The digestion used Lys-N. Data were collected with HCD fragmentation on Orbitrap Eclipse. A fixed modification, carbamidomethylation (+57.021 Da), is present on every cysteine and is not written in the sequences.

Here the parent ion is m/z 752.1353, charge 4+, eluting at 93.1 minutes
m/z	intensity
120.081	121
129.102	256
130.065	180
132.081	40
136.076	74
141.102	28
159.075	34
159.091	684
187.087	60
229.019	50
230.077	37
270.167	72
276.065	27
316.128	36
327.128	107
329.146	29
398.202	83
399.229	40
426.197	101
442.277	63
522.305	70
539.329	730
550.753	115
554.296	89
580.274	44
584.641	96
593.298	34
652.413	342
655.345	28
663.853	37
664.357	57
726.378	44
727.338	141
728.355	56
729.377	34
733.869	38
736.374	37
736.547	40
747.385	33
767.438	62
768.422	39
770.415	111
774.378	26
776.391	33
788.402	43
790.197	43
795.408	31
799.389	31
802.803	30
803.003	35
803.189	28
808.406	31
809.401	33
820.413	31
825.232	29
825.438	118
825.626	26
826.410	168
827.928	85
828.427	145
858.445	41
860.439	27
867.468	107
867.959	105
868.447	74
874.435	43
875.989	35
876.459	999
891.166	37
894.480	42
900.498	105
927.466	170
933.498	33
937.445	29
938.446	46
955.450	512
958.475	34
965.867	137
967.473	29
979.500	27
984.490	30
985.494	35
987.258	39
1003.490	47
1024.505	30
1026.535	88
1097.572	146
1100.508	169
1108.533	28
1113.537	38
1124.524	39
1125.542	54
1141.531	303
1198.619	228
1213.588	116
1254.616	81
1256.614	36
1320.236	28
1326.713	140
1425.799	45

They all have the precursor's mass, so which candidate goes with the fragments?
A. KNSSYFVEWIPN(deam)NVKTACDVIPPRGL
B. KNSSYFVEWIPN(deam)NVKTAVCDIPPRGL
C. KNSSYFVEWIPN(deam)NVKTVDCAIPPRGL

Final answer: B, KNSSYFVEWIPN(deam)NVKTAVCDIPPRGL.

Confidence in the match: 0.90
Other possibilities: KNSSYFVEWIPNN(deam)VKTAVCDIPPRGL, probability 0.05
Peak annotations for the first candidate: 876.459 y(16)^2, 539.329 y(5), 159.091 W immonium, 955.450 b(8), 652.413 y(6), 1141.531 b(9), 1198.619 y(11), 927.466 y(8), 826.410 b(7), 1097.572 y(10), 828.427 y(15)^2 13C, 727.338 b(6), 1326.713 y(12), 120.081 F immonium, 770.415 y(14)^2, 327.128 int PN(deam)N, 426.197 int PN(deam)NV, 584.641 y(16)^3, 1026.535 y(9), 827.928 y(15)^2, 1254.616 b(10), 136.076 Y immonium, 270.167 y(5)^2, 522.305 y(5)-NH3, 442.277 y(4), 767.438 y(7), 664.357 y(12)^2 13C, 1425.799 y(13), 580.274 b(5), 1113.537 a(9), 663.853 y(12)^2, 230.077 int N(deam)N, 316.128 int EW, 808.406 b(7)-H2O, 329.146 int N(deam)NV, 937.445 b(8)-H2O, 655.345 y(12)-NH3^2, 276.065 int CD